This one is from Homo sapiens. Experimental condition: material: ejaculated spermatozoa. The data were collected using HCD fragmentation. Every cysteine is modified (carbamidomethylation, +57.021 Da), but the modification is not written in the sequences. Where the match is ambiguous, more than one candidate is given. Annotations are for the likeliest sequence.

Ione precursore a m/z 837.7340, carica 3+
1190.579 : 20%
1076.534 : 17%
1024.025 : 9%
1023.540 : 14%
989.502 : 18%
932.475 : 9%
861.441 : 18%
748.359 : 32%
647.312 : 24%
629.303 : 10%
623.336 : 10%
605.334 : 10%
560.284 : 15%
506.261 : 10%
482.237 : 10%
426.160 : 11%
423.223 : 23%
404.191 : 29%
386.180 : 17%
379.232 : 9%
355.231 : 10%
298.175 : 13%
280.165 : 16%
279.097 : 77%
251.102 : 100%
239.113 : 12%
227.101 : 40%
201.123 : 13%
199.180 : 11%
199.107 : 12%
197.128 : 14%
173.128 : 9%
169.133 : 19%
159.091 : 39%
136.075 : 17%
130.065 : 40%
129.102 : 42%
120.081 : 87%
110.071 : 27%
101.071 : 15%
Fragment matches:
110.071 immonium H
120.081 immonium F
136.075 immonium Y
159.091 immonium W
169.133 internal-PV-CO
173.128 internal-VT-CO
197.128 internal-PV
199.107 internal-PE-CO
201.123 internal-VT
227.101 internal-PE
239.113 internal-HT
251.102 a2
279.097 b2
280.165 internal-PVT-H2O
298.175 internal-PVT
386.180 y3-H2O
404.191 y3
423.223 internal-PEPV
426.160 b3
560.284 y5
623.336 internal-PEPVTV
629.303 y6-H2O
647.312 y6
748.359 y7
861.441 y8
932.475 y9
989.502 y10
1076.534 y11
1190.579 y12
Sequences that fit: {"DYFPEPVTVSWNSGALTSGVHTF": 0.99}
Formula: C116H163N27O36
Calculated monoisotopic mass: 2510.1754 Da
Explained intensity: 81%
Bond coverage: 11 of 22